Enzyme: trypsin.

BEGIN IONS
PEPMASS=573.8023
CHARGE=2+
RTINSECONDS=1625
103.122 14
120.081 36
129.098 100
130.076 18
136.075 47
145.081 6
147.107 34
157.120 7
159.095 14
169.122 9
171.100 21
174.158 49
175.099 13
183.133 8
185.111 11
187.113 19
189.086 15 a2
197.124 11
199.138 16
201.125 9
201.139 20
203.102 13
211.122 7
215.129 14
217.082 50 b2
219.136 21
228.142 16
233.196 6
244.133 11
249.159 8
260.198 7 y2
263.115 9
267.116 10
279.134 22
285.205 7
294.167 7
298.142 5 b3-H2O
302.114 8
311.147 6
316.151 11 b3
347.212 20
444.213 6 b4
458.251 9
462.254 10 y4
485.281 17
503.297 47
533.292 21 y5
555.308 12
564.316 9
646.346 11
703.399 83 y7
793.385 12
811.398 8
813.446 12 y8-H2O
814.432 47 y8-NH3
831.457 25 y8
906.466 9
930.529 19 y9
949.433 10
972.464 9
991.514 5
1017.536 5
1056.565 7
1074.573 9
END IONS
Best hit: TDVQGIADSLK
Estimated probability: 99%
Modified residues: none | Chemical formula: C48H83N13O19 | Calculated monoisotopic mass: 1145.5928 Da | Mass error: -2.4 ppm | Backbone bonds with an ion: 6 of 10 | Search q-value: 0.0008